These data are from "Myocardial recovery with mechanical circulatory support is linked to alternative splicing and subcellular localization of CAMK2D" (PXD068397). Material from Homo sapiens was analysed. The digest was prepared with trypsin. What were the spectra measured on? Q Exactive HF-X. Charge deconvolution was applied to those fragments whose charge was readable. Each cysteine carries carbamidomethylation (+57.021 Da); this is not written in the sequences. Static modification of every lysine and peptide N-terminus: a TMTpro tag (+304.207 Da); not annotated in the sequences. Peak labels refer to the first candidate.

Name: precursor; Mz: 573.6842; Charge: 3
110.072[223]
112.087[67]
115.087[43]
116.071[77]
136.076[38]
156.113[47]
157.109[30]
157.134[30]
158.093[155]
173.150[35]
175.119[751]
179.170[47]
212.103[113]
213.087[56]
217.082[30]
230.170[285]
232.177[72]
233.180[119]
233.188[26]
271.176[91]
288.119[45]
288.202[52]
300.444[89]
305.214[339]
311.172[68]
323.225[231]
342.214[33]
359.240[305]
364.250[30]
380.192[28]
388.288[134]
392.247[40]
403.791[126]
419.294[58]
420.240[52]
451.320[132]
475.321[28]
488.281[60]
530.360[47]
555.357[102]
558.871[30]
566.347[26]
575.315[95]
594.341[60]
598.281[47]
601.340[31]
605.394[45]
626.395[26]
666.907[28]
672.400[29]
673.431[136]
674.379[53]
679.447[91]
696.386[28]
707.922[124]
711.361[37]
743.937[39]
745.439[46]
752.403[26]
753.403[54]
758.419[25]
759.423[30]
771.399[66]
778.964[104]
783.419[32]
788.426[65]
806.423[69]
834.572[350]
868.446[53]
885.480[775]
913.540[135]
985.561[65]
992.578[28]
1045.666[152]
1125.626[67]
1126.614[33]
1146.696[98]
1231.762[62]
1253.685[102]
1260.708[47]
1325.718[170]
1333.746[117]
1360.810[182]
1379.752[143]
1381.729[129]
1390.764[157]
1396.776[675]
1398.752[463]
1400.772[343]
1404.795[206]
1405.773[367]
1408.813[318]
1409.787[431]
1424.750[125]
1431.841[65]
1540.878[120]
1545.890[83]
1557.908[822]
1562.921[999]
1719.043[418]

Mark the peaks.
* 175.119 = y1
* 288.202 = y2
* 359.240 = y3
* 488.281 = y4
* 575.315 = y5
* 674.379 = y6
* 788.426 = y7
* 885.480 = y8
* 834.572 = b2
* 1045.666 = b4
* 1231.762 = b6
* 1360.810 = b7
* 1431.841 = b8
* 157.109 = y1-18
* 158.093 = y1-17
* 271.176 = y2-17
* 342.214 = y3-17
* 771.399 = y7-17
* 868.446 = y8-17
* 672.400 = b7-17(2+)
* 1719.043 = precursor
* 288.119 = internal-SEA
* 311.172 = internal-PNV
* 598.281 = internal-PNVSEA
* 112.087 = R-17 immonium
* 305.214 = whole tag

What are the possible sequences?
PKPNVSEALR
Confidence: 99%

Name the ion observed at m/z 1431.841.
m/z 1431.841 corresponds to b8, i.e. the first 8 residues (PKPNVSEA), charge 1+.

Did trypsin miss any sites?
None.

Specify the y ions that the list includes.
y1, y2, y3, y4, y5, y6, y7 and y8.